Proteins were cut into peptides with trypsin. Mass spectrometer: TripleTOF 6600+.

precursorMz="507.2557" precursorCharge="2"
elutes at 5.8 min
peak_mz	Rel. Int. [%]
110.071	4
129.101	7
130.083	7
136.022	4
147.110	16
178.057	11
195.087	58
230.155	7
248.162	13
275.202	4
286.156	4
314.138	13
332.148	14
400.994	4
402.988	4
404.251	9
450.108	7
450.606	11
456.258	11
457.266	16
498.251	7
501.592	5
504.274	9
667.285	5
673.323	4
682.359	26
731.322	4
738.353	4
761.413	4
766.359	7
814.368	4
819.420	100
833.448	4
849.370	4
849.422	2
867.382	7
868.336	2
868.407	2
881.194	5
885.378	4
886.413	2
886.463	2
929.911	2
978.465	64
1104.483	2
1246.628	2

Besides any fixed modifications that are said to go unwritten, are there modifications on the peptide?
No, none to report.

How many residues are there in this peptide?
Length: 9 residues.

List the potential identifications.
* GHHFMGVTK: highly likely, 90%

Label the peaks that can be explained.
y(7) (819.420); b(2) (195.087); y(6) (682.359); b(3) (332.148); y(2) (248.162); b(3)-H2O (314.138); y(4) (404.251); y(1)-H2O (129.101); prec-H2O++ (498.251); b(7) (766.359); b(8) (867.382); b(6) (667.285); H immonium (110.071); a(7) (738.353); b(8)-H2O (849.370)